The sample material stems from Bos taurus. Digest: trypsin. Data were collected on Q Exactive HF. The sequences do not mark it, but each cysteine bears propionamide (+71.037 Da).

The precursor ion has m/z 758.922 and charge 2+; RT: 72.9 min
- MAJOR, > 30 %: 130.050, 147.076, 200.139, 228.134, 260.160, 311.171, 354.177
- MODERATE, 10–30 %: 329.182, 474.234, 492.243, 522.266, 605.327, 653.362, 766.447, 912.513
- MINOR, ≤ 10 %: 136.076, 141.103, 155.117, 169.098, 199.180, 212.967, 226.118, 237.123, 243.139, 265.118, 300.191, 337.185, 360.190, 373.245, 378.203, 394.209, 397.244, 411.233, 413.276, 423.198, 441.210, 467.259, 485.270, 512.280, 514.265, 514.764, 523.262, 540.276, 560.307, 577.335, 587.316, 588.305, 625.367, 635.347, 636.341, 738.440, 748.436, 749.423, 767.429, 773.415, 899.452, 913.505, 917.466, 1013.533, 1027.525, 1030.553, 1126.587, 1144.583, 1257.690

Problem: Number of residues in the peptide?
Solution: Number of residues: 14.

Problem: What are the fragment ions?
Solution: 147.076 y1, 260.160 y2, 373.245 y3, 912.513 y9, 228.134 b2, 329.182 b3, 492.243 b4, 605.327 b5, 773.415 b7, 1257.690 b12, 130.050 y1-NH3, 311.171 b3-H2O, 474.234 b4-H2O, 587.316 b5-H2O, 588.305 b5-NH3, 1027.525 b10-H2O, 1126.587 b11-H2O, 200.139 a2, 577.335 a5, 141.103 internal PA-CO, 169.098 internal PA, 226.118 internal PAG, 237.123 internal TY-CO, 265.118 internal TY, 300.191 internal SVL, 354.177 internal PAGQ, 360.190 internal ITY-H2O, 378.203 internal ITY, 413.276 internal SVLL, 441.210 internal PAGQS, 540.276 internal PAGQSV, 136.076 Y immonium

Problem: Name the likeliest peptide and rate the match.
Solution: {"NITYLPAGQSVLLQ": "near certain"}

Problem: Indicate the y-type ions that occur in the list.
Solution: y1, y2, y3 and y9.

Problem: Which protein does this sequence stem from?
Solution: Prohibitin 1 (PHB1, Q3T165), residues 256 to 269.

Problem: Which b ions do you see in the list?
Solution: b2, b3, b4, b5, b7 and b12.